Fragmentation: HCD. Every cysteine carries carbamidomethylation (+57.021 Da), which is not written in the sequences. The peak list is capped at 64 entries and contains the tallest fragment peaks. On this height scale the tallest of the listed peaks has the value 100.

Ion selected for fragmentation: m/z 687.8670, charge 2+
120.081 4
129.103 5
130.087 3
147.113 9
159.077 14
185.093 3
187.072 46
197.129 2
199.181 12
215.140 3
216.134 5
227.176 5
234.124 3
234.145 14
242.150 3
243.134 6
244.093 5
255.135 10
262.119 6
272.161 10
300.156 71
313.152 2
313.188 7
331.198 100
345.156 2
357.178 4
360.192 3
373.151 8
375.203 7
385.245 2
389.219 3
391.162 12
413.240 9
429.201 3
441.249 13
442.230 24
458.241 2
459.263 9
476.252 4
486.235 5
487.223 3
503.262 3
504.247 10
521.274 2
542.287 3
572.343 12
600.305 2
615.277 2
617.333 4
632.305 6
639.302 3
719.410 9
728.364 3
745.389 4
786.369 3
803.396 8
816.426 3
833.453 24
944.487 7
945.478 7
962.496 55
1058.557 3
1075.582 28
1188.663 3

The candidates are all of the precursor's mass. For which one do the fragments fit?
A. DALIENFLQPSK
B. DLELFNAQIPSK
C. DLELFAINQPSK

DALIENFLQPSK, option A. Matched ions (b and y): 14 for A, 5 for B and 4 for C.

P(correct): 99%
Peaks accounted for: y3 (331.20), b3 (300.16), y8 (962.50), b2 (187.07), y9 (1075.58), y4-NH3 (442.23), y7 (833.45), a2 (159.08), y2 (234.15), y4-H2O (441.25), ENF internal (391.16), LI-CO internal (199.18), y5 (572.34), IENF internal (504.25), a3 (272.16), y1 (147.11), y6 (719.41), b4 (413.24), ENF-H2O internal (373.15), b7 (803.40), y8-NH3 (945.48), y3-H2O (313.19), NFL internal (375.20), y8-H2O (944.49), IE internal (243.13), NF internal (262.12), y1-H2O (129.10), EN internal (244.09), LI internal (227.18), y2-H2O (216.13), IEN internal (357.18), imm. F (120.08), b7-NH3 (786.37), PS internal (185.09), IE-CO internal (215.14), y10 (1188.66), y1-NH3 (130.09), y9-NH3 (1058.56), b6-NH3 (639.30), FLQ internal (389.22), NFLQ internal (503.26), NF-CO internal (234.12), LQ internal (242.15), b5 (542.29), y7-NH3 (816.43), QPS internal (313.15), a4 (385.25)